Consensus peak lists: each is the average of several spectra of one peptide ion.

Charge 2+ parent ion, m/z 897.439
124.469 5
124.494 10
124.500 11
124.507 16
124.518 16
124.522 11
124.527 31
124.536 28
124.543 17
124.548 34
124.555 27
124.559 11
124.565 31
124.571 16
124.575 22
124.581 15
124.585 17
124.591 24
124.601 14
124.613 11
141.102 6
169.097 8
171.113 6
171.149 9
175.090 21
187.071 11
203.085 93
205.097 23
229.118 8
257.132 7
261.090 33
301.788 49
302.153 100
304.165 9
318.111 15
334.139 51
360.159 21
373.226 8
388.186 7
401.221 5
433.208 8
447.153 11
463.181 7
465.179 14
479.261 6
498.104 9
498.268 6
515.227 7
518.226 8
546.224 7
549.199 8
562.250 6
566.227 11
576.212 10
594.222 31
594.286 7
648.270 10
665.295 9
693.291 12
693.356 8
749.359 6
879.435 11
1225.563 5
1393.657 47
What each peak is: y4 = 479.261, y5 +D = 594.286, y6 +V = 693.356, y7 +W = 879.435, y10 +TNM = 1225.563, y12 +PA = 1393.657, b2 +MA = 203.085, b3 +V = 302.153, b4 +V = 401.221, b5 +P = 498.268, a2 = 175.090, a4 = 373.226, internal PATNM = 515.227
Rank 1: MAVVPATNMWVDANFK 99%
Elemental formula: C81H124N20O22S2
Theoretical neutral mass: 1792.8640 Da
Protein: Multidrug export protein EmrA (emrA, P27303)
Protein positions: 244-259

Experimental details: Origin (species): Escherichia coli. Frag. method: HCD.